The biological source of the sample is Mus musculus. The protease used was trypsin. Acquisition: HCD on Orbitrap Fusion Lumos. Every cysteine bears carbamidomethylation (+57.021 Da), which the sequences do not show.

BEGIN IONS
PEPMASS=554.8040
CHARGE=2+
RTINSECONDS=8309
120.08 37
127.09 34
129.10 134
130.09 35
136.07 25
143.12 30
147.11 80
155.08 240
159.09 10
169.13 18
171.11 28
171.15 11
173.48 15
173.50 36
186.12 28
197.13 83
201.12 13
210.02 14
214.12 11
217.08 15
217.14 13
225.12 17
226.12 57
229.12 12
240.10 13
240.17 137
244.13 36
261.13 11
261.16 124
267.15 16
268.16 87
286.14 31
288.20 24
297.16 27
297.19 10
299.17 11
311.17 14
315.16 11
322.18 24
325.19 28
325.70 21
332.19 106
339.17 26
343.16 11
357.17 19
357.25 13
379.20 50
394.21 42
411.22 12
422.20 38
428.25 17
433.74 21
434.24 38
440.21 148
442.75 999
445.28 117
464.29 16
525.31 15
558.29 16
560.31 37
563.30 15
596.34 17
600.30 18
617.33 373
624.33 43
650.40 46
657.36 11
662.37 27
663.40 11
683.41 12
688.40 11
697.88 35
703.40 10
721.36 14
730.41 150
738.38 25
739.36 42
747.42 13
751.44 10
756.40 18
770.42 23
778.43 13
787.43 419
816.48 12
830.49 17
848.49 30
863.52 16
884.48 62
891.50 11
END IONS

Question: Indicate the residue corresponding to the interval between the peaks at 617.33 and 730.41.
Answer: The gap amounts to 113.08; the matching residue is leucine or isoleucine (L/I) at residue mass 113.08.

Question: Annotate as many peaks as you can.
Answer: 147.11 y1 | 261.16 y2 | 332.19 y3 | 445.28 y4 | 560.31 y5 | 617.33 y6 | 730.41 y7 | 787.43 y8 | 884.48 y9 | 442.75 y9++ | 225.12 b2 | 322.18 b3 | 379.20 b4 | 129.10 y1-H2O | 130.09 y1-NH3 | 244.13 y2-NH3 | 315.16 y3-NH3 | 428.25 y4-NH3 | 600.30 y6-NH3 | 433.74 y9-H2O++ | 434.24 y9-NH3++ | 197.13 a2 | 127.09 internal PG-CO | 143.12 internal GL-CO | 155.08 internal PG | 171.11 internal GL | 201.12 internal DI-CO | 229.12 internal DI | 268.16 internal IPG | 286.14 internal LGD | 299.17 internal IAN | 325.19 internal PGLG | 343.16 internal GLGD | 357.17 internal GDIA | 440.21 internal PGLGD

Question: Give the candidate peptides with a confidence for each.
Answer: {"(-17.03)-QIPGLGDIANK": 0.99}

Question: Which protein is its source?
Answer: Pyrin and HIN domain-containing protein 1-like (Ifi214, Q504N7), residues 70 to 80; the same sequence is also encoded elsewhere (other genes: 2).

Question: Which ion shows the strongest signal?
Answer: m/z 442.75: y9++, the last 9 residues (PGLGDIANK), charge 2+.

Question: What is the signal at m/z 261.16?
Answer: m/z 261.16 is due to y2, that is, the last 2 residues (NK), charge 1+.